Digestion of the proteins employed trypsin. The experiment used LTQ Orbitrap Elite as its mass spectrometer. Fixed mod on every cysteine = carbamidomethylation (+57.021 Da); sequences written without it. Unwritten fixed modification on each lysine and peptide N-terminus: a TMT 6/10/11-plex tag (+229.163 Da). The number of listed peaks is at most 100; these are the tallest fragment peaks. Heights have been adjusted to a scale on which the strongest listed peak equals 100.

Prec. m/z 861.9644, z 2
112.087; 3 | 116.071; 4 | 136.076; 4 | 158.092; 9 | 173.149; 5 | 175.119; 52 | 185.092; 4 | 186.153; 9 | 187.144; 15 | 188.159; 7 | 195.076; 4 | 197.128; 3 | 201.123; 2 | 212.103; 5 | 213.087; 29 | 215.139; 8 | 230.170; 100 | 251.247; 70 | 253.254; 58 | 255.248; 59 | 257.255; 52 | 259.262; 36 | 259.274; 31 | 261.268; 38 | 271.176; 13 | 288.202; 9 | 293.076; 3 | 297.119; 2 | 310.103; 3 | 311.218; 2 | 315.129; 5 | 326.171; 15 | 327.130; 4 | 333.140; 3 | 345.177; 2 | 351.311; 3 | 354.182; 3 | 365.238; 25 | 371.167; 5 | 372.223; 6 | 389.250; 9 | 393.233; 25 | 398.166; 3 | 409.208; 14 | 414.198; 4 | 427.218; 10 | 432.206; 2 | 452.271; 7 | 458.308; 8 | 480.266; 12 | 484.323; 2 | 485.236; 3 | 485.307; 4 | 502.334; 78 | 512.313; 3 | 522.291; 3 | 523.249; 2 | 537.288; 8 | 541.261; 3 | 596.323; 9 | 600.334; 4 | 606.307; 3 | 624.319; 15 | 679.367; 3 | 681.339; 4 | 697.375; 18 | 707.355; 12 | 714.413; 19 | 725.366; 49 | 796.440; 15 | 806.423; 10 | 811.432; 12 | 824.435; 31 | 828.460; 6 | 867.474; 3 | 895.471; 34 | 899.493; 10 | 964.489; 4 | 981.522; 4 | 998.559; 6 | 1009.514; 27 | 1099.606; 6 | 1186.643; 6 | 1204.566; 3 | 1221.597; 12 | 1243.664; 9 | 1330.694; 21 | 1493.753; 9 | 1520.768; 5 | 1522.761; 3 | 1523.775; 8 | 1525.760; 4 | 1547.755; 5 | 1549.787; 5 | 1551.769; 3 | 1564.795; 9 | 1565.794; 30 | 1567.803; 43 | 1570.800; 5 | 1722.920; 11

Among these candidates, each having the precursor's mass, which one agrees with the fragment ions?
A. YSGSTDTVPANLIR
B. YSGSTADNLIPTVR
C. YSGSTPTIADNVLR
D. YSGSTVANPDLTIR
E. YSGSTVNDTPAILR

D (YSGSTVANPDLTIR). The number of matched b and y ions is 12 for A, 11 for B, 12 for C, 21 for D and 14 for E.

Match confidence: 0.99
Ions assigned: 175.119 y1, 288.202 y2, 389.250 y3, 502.334 y4, 714.413 y6, 828.460 y7, 899.493 y8, 998.559 y9, 1099.606 y10, 1186.643 y11, 1243.664 y12, 1330.694 y13, 393.233 b1, 480.266 b2, 537.288 b3, 624.319 b4, 725.366 b5, 824.435 b6, 895.471 b7, 1009.514 b8, 1221.597 b10, 158.092 y1-NH3, 271.176 y2-NH3, 372.223 y3-NH3, 484.323 y4-H2O, 485.307 y4-NH3, 600.334 y5-NH3, 811.432 y7-NH3, 606.307 b4-H2O, 707.355 b5-H2O, 806.423 b6-H2O, 1204.566 b10-NH3, 365.238 a1, 452.271 a2, 596.323 a4, 697.375 a5, 796.440 a6, 867.474 a7, 981.522 a8, 1722.920 precursor, 185.092 internal-PD-CO, 187.144 internal-LT-CO, 197.128 internal-LT-H2O, 201.123 internal-TV, 212.103 internal-NP, 213.087 internal-PD, 215.139 internal-LT, 326.171 internal-PDL, 327.130 internal-NPD, 333.140 internal-SGST, 345.177 internal-GSTV, 398.166 internal-ANPD, 427.218 internal-PDLT, 112.087 R-NH3 immonium, 136.076 Y immonium, 230.170 cleaved tag